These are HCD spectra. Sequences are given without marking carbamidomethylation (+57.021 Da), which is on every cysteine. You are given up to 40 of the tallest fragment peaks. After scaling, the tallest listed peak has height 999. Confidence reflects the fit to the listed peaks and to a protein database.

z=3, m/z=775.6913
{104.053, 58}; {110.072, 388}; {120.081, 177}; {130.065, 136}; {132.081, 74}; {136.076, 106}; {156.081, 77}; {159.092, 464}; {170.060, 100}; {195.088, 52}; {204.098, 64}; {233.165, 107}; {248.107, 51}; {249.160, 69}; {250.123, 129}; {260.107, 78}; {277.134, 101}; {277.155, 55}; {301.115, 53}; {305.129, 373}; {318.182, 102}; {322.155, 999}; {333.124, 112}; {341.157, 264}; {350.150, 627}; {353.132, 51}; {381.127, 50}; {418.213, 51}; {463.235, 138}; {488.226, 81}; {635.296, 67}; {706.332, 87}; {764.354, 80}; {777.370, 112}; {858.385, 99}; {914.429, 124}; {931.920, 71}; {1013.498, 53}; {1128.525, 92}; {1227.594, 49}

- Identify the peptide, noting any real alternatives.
  WYLFGMGNEVDVHAAFFHGQ
Reliability: confident
Also possible: none

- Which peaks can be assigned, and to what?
  204.098: y2 | 341.157: y3 | 488.226: y4 | 635.296: y5 | 706.332: y6 | 777.370: y7 | 914.429: y8 | 1013.498: y9 | 1128.525: y10 | 1227.594: y11 | 764.354: y14(2+) | 858.385: y16(2+) | 931.920: y17(2+) | 350.150: b2 | 463.235: b3 | 322.155: a2 | 195.088: internal HG | 249.160: internal YL-CO | 277.155: internal YL | 301.115: internal GNE | 318.182: internal LFG | 104.053: imm M | 110.072: imm H | 120.081: imm F | 136.076: imm Y | 159.092: imm W

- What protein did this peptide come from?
  Ceruloplasmin (CP, P00450), residues 283 to 302.

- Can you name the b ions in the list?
  b2 and b3.